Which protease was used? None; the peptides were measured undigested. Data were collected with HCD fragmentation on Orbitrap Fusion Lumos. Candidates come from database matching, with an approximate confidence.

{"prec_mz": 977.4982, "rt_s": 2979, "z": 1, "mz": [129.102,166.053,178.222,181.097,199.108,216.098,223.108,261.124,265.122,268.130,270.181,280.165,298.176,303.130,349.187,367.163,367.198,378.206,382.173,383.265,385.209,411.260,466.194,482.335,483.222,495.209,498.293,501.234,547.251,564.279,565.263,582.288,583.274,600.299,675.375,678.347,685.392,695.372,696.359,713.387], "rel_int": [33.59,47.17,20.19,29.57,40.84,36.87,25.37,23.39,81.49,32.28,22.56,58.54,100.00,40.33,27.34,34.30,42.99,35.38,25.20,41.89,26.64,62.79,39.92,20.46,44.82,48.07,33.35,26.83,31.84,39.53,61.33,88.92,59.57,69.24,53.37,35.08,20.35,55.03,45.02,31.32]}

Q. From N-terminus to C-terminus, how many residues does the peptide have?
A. A total of 9 residues.

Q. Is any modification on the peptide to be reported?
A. Yes, it has oxidation on M9.

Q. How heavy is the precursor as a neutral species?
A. Mass (neutral) 976.491 Da, computed as (m/z − 1.00728) × 1.

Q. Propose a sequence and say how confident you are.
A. TNSPTVIVM(+15.99)
ID confidence: near certain, 99%
Close rivals: none

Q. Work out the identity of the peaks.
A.
* 166.053 = y(1)+
* 265.122 = y(2)+
* 378.206 = y(3)+
* 675.375 = y(6)+
* 216.098 = b(2)+
* 303.130 = b(3)+
* 501.234 = b(5)+
* 600.299 = b(6)+
* 713.387 = b(7)+
* 382.173 = b(4)-H2O+
* 483.222 = b(5)-H2O+
* 582.288 = b(6)-H2O+
* 583.274 = b(6)-NH3+
* 695.372 = b(7)-H2O+
* 696.359 = b(7)-NH3+
* 685.392 = a(7)+
* 181.097 = internal-PT-H2O
* 199.108 = internal-PT
* 280.165 = internal-PTV-H2O
* 298.176 = internal-PTV
* 385.209 = internal-SPTV
* 411.260 = internal-PTVI

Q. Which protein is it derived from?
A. 6-phosphofructo-2-kinase/fructose-2,6-bisphosphatase 3 (PFKFB3, Q16875), residues 32 to 40.

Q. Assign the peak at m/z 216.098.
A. For m/z 216.098, the assignment is b(2)+: the first 2 residues (TN), charge 1+.